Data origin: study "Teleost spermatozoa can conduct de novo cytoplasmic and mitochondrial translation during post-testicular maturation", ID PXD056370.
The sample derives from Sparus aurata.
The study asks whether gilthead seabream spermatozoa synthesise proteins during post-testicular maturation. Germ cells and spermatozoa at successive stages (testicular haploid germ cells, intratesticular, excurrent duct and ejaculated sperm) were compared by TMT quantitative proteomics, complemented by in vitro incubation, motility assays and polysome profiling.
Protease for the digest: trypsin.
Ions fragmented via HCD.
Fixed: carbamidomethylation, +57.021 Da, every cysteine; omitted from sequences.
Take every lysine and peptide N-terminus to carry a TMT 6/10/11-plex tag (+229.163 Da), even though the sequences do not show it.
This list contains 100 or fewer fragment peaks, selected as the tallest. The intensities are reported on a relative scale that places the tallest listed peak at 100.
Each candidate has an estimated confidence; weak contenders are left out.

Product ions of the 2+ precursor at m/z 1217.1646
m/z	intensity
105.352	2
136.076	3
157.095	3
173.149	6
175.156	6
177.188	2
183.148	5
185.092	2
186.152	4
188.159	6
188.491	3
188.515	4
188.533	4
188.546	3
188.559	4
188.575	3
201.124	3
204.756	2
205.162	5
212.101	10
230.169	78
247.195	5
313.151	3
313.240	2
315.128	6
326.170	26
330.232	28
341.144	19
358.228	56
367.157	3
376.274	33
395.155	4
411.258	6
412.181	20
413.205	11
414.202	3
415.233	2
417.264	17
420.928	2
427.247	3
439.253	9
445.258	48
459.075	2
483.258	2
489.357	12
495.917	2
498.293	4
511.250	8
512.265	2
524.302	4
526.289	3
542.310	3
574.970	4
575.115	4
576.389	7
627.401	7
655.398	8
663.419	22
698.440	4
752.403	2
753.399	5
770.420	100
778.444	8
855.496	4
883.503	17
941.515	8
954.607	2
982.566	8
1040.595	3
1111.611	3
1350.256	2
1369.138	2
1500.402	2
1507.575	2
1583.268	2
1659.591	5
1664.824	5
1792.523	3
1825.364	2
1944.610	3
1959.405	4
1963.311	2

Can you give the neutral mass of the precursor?
2432.315 Da, from (m/z − 1.00728) × 2.

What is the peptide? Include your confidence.
QSPIDIVPNEAVYDSSLK
Probability correct: 99%

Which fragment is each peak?
376.274 is y1+ +K | 489.357 is y2+ +L | 576.389 is y3+ +S | 663.419 is y4+ +S | 778.444 is y5+ +D | 941.515 is y6+ +Y | 1111.611 is y8+ +AV | 358.228 is b1+ +Q | 445.258 is b2+ +S | 542.310 is b3+ +P | 655.398 is b4+ +I | 770.420 is b5+ +D | 883.503 is b6+ +I | 982.566 is b7+ +V | 427.247 is b2-H2O+ | 524.302 is b3-H2O+ | 752.403 is b5-H2O+ | 753.399 is b5-NH3+ | 330.232 is a1+ | 417.264 is a2+ | 627.401 is a4+ | 157.095 is internal-SP-CO | 185.092 is internal-SP | 201.124 is internal-SL | 212.101 is internal-PN | 315.128 is internal-NEA | 326.170 is internal-PID | 341.144 is internal-PNE | 412.181 is internal-PNEA | 413.205 is internal-SPID | 414.202 is internal-NEAV | 439.253 is internal-PIDI | 511.250 is internal-PNEAV | 136.076 is Imm-Y | 230.169 is whole tag

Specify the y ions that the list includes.
y1, y2, y3, y4, y5, y6 and y8.

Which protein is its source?
Carbonic anhydrase (cahz, A0A671VMP8), residues 28 to 45.

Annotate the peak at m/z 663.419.
Ion y4+ is the peak at m/z 663.419: the last 4 residues (SSLK), charge 1+.

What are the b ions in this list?
b1, b2, b3, b4, b5, b6 and b7.